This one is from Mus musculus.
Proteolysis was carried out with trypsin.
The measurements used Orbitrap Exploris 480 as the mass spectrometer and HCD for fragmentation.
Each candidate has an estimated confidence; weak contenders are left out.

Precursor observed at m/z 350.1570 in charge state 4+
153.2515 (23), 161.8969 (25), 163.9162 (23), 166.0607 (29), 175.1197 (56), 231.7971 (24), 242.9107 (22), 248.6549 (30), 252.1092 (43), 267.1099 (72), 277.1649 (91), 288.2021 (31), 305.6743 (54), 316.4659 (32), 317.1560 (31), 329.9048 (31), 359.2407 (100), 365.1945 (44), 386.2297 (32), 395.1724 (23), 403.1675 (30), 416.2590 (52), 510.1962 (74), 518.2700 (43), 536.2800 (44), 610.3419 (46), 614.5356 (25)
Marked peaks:
175.12: y1
288.20: y2
359.24: y3
248.65: y4++
277.16: y5++
610.34: y6
305.67: y6++
267.11: b2
395.17: b4
510.20: b5
252.11: internal GGH
Possible sequences:
* HEAGDMM[+15.9949]GGHAIR 55%
* HEAGDM[+15.9949]MGGHAIR 45%
Too few site-determining ions to place the modification firmly.
From protein: Cathepsin B (Ctsb, P10605); Residues: 269-281